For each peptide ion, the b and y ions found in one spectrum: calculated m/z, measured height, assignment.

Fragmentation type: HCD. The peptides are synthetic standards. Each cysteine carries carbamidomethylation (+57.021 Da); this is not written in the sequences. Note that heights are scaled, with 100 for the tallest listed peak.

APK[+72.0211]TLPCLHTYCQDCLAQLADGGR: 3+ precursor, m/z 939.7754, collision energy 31
-----
• 169.097,40.3 b2
• 175.119,55.7 y1
• 232.140,4.2 y2
• 289.162,77.5 y3
• 369.213,100.0 b3
• 394.206,4.6 y8^2
• 404.189,24.3 y4
• 470.261,46.9 b4
• 475.226,36.8 y5
• 583.345,20.3 b5
• 588.310,50.8 y6
• 716.369,35.3 y7
• 732.322,1.4 y13^2
• 787.406,56.1 y8
• 840.428,3.3 b7
• 879.403,1.6 b14^2
• 900.490,5.5 y9
• 953.512,11.3 b8
• 1090.571,3.1 b9
• 1115.508,12.0 b18^2
• 1265.082,3.5 b21^2
• 1293.593,5.2 b22^2
• 1303.606,3.8 y12
• 1373.641,2.9 y23^2
• 1463.637,7.2 y13
• 1977.891,2.6 y17
-----

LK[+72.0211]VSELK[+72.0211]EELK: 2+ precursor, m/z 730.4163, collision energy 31
-----
• 147.113,9.0 y1
• 260.197,6.7 y2
• 314.207,100.0 b2
• 389.239,6.8 y3
• 413.276,15.1 b3
• 416.245,0.9 y6^2
• 471.779,1.0 b7^2
• 480.766,0.2 y7^2
• 518.282,11.5 y4
• 524.282,0.6 y8^2
• 536.300,0.8 b8^2
• 573.816,0.4 y9^2
• 629.350,3.5 b5
• 673.874,2.7 y10^2
• 718.398,13.8 y5
• 742.435,0.3 b6
• 831.482,14.6 y6
• 960.525,8.4 y7
• 1047.557,65.1 y8
• 1071.593,0.9 b8
• 1146.625,84.1 y9
• 1346.741,4.3 y10
-----

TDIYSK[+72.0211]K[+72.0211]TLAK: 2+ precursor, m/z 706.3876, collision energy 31
-----
• 147.113,58.0 y1
• 217.082,100.0 b2
• 218.150,40.9 y2
• 330.166,54.9 b3
• 331.234,6.3 y3
• 416.761,9.9 y6^2
• 432.282,22.6 y4
• 460.277,3.8 y7^2
• 493.229,7.2 b4
• 541.808,8.9 y8^2
• 580.261,5.5 b5
• 632.398,15.8 y5
• 633.335,30.8 b10^2
• 780.377,8.5 b6
• 832.514,9.9 y6
• 919.546,94.0 y7
• 980.494,4.4 b7
• 1081.541,2.9 b8
• 1082.609,50.2 y8
• 1195.693,11.1 y9
-----